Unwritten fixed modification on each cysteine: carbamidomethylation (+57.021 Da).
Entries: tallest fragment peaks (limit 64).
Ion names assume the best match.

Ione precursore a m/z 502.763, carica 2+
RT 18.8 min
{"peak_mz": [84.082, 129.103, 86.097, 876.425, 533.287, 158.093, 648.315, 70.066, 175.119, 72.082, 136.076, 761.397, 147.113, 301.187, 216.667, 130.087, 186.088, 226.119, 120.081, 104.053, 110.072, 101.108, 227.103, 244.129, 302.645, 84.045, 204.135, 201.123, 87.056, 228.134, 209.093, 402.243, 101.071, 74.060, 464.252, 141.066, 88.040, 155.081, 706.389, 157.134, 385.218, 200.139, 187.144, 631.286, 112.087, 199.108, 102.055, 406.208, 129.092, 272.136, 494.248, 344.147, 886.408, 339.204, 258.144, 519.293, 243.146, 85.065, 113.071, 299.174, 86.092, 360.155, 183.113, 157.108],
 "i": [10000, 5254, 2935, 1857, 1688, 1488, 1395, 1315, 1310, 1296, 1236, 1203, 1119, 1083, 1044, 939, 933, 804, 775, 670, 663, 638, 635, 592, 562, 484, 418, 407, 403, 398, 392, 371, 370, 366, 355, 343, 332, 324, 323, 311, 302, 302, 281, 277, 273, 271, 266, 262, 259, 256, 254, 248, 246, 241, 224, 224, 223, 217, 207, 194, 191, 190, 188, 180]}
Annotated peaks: 84.082 (Imm-K-NH3), 86.097 (Imm-L/I), 876.425 (y7), 533.287 (y4), 158.093 (y1-NH3), 648.315 (y5), 175.119 (y1), 761.397 (y6), 226.119 (b2-H2O), 104.053 (Imm-M), 101.108 (a1), 227.103 (b2-NH3), 244.129 (b2), 87.056 (Imm-N), 402.243 (y3), 88.040 (Imm-D), 385.218 (y3-NH3), 631.286 (y5-NH3), 112.087 (Imm-R-NH3), 272.136 (y2-NH3), 494.248 (prec-NH3(2+)), 344.147 (int DID), 339.204 (b3-H2O), 157.108 (y1-H2O)
What it could be:
1) KDIDMLNR - confident, 99%
Calculated monoisotopic mass: 1003.5121 Da | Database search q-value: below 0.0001 | Protein match: Cytochrome b c1 complex subunit 2 (EmuJ_000091700, A0A087VYA3) | Taxon: Echinococcus multilocularis | Neutral mass: 1003.511 Da

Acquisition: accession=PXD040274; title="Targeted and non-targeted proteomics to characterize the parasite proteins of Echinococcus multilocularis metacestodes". Origin (species): Echinococcus multilocularis. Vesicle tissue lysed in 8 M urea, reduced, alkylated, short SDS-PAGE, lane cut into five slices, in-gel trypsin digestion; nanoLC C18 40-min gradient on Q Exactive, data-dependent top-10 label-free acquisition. Sample details: material: metacestode vesicle tissue; method: nanoLC C18, Q Exactive, data-dependent label-free. For digestion, trypsin was used. The method of fragmentation was HCD.